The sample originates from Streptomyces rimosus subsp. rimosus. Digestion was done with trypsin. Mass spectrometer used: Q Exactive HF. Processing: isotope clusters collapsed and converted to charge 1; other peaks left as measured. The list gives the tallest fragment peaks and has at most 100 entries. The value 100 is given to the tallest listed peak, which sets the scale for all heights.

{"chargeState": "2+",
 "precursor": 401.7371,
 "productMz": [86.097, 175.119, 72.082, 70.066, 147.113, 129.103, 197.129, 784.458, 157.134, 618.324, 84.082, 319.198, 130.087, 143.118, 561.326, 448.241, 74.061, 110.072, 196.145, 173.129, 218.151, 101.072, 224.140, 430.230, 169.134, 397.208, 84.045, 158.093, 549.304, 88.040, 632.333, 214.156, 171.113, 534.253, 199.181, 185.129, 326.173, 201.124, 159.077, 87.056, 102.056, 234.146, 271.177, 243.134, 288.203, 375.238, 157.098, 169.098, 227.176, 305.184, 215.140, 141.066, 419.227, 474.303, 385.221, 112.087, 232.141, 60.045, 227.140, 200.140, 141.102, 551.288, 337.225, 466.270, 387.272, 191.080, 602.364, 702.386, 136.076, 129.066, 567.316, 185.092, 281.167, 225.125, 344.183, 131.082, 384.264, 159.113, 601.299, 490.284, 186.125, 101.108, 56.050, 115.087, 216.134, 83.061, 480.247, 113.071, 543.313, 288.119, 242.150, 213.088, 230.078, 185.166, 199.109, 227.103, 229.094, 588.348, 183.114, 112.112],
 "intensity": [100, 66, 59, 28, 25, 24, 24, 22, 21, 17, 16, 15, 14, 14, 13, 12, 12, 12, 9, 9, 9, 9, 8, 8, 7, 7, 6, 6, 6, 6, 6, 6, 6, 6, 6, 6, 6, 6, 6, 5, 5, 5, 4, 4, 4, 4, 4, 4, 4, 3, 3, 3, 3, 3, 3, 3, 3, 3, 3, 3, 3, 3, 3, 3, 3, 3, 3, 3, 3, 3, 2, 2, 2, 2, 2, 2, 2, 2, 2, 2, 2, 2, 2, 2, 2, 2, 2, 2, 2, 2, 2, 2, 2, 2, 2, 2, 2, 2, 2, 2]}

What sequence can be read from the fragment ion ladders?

Precursor neutral mass is 801.460 Da (m/z 401.7371, charge state 2+).

Reading from the C-terminal end, the y series starts at water plus a proton (19.018):
y1 147.113: +128.095 = K
y2 218.151: +71.038 = A
y3 319.198: +101.047 = T
y4 448.241: +129.043 = E
y5 561.326: +113.085 = L/I
MH+ minus the last y ion: 241.14 = maybe L/I + Q; order not shown

Sequence with mass gaps: {241.14}LETAK. L stands for leucine or isoleucine, which have the same mass.

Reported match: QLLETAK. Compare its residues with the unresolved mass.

QL weighs 241.143, for the gap of 241.14.
Whole peptide: calculated 801.460 Da, measured 801.460.

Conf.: 98%
Annotation: y1 at 147.113, y2 at 218.151, y3 at 319.198, y4 at 448.241, y5 at 561.326, y5^2 at 281.167, b2 at 242.150, y1-H2O at 129.103, y1-NH3 at 130.087, y2-H2O at 200.140, y2-NH3 at 201.124, y4-H2O at 430.230, y5-H2O at 543.313, b2-H2O at 224.140, b2-NH3 at 225.125, b3-H2O at 337.225, b4-H2O at 466.270, b5-H2O at 567.316, a1 at 101.072, a2 at 214.156, internal-LET-H2O at 326.173, internal-LET at 344.183, immonium T at 74.061, immonium E-H2O at 84.045, immonium K-NH3 at 84.082, immonium L/I at 86.097, immonium K at 101.108, immonium E at 102.056